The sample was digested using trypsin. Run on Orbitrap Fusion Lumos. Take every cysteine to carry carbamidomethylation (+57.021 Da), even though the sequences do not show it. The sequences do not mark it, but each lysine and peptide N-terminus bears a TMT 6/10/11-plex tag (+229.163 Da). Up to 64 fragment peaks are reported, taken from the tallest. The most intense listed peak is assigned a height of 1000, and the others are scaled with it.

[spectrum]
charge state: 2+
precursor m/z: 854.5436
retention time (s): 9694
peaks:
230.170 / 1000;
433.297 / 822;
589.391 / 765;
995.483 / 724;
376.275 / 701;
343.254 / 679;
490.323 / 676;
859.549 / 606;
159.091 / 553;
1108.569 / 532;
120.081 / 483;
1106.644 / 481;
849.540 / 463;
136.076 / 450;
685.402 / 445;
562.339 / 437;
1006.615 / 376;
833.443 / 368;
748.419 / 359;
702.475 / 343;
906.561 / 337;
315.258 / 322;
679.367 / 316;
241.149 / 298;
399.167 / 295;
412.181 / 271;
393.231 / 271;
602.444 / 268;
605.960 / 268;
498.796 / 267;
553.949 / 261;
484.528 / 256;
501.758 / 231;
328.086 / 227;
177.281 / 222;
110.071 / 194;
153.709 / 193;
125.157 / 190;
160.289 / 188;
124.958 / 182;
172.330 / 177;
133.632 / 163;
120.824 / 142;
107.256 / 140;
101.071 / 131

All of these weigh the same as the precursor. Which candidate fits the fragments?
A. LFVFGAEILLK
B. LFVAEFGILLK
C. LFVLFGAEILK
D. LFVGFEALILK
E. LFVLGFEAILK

C. Matched ions (b and y): 6 for A, 6 for B, 11 for C, 6 for D and 9 for E.

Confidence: high
Fragment ions:
tag ion: 230.170
b3: 589.391
y1: 376.275
b1: 343.254
b2: 490.323
y6: 859.549
imm F: 120.081
b8: 1106.644
b5: 849.540
y7: 1006.615
b4: 702.475
b6: 906.561
a1: 315.258
y3: 602.444